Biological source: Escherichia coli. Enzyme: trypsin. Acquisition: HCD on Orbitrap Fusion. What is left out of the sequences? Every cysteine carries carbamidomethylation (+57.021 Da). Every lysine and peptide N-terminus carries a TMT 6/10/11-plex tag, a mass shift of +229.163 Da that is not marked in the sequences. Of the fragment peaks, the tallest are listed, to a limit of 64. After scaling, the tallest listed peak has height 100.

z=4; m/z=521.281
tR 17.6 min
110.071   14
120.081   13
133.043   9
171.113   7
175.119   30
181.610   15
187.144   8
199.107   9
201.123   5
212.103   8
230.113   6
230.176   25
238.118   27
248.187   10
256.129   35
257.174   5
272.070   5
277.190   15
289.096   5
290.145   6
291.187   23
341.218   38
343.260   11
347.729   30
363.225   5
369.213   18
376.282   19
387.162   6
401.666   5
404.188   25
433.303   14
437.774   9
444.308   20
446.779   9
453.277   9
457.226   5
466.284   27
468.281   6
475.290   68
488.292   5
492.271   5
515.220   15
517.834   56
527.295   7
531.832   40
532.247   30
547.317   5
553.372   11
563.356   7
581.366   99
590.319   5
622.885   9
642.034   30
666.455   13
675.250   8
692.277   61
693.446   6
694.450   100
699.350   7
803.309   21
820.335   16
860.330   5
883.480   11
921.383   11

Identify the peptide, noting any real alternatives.
ITHIPTGIVTQCQNDR (almost certain)

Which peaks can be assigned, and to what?
y1 at 175.119 | y2 at 290.145 | y3 at 404.188 | y4 at 532.247 | y5 at 692.277 | y6 at 820.335 | y7 at 921.383 | b1 at 343.260 | b2 at 444.308 | b3 at 581.366 | b3++ at 291.187 | b4 at 694.450 | b4++ at 347.729 | b6++ at 446.779 | b7++ at 475.290 | b8++ at 531.832 | y3-NH3 at 387.162 | y4-NH3 at 515.220 | y5-NH3 at 675.250 | y6-NH3 at 803.309 | y6-H2O++ at 401.666 | b3-H2O at 563.356 | b6-H2O++ at 437.774 | b7-H2O++ at 466.284 | b10-H2O++ at 622.885 | a3 at 553.372 | a4 at 666.455 | GI internal at 171.113 | PT internal at 199.107 | VT internal at 201.123 | TQ-H2O internal at 212.103 | TQ internal at 230.113 | PTG-H2O internal at 238.118 | PTG internal at 256.129 | QC internal at 289.096 | IPTG internal at 369.213 | PTGIV internal at 468.281 | imm(H) at 110.071 | imm(C(cam)) at 133.043

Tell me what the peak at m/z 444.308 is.
m/z 444.308 is b2: the first 2 residues (IT), charge 1+.

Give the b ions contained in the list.
b1, b2, b3, b4, b6, b7 and b8.